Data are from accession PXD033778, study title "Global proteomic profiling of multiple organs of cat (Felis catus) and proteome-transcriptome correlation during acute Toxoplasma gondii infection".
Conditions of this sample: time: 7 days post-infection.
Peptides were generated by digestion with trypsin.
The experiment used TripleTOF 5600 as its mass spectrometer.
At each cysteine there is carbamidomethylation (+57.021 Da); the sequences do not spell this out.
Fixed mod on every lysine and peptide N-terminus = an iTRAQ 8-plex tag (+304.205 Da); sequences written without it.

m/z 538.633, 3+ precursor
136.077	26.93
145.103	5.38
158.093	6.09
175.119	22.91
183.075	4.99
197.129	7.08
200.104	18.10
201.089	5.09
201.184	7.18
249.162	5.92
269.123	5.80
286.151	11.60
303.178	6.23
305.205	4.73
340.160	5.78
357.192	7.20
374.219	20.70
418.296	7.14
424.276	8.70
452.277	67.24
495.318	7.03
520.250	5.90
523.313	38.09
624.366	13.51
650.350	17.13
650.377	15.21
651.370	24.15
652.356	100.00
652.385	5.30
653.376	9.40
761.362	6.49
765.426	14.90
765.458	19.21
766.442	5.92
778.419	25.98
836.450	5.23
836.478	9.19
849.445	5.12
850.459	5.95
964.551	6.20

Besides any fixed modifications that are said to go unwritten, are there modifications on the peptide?
No.

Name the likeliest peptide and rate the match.
FAELAQIYAQR
Match confidence: 0.99

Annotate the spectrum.
175.119 y(1), 303.178 y(2), 374.219 y(3), 650.350 y(5), 778.419 y(6), 849.445 y(7), 452.277 b(1), 523.313 b(2), 652.356 b(3), 765.458 b(4), 836.478 b(5), 964.551 b(6), 158.093 y(1)-17, 286.151 y(2)-17, 357.192 y(3)-17, 520.250 y(4)-17, 495.318 a(2), 624.366 a(3), 200.104 internal AQ, 136.077 immonium Y